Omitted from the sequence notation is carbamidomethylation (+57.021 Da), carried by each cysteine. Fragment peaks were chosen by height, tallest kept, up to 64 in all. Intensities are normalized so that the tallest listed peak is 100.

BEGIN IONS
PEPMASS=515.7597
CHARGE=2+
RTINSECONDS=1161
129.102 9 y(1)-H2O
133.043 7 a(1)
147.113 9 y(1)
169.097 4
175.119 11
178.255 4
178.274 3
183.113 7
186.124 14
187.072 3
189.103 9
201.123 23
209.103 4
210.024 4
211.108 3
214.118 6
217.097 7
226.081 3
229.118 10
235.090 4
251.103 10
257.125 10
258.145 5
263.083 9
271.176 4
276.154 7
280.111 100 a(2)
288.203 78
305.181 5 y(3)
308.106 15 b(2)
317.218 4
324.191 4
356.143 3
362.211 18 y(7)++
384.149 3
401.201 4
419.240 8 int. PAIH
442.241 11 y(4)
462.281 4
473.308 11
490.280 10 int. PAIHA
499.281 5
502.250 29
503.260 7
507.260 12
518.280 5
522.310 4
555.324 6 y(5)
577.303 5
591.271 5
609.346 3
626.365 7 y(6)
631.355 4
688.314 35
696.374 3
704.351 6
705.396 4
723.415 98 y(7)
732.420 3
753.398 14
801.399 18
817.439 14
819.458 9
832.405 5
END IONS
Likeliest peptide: CFPAIHASK
Reliability: very strong
Molecular formula: C46H71N13O12S
Theoretical neutral mass: 1029.5066 Da
Intensity explained: 39%
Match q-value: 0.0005
Taxon: Mus musculus
Observed mass: 1029.505 Da
Order not fixed by the main ion series: C1-F2, A7-S8

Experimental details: Sample species: Mus musculus. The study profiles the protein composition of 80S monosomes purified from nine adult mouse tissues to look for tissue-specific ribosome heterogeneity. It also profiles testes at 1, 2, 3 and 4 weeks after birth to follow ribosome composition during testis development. Recorded for this sample: material: testis; time: adult; extract: 80S ribosome (monosome) proteins. The proteins underwent trypsin digestion. Fragmentation was carried out by HCD, with Orbitrap Fusion Lumos as the instrument.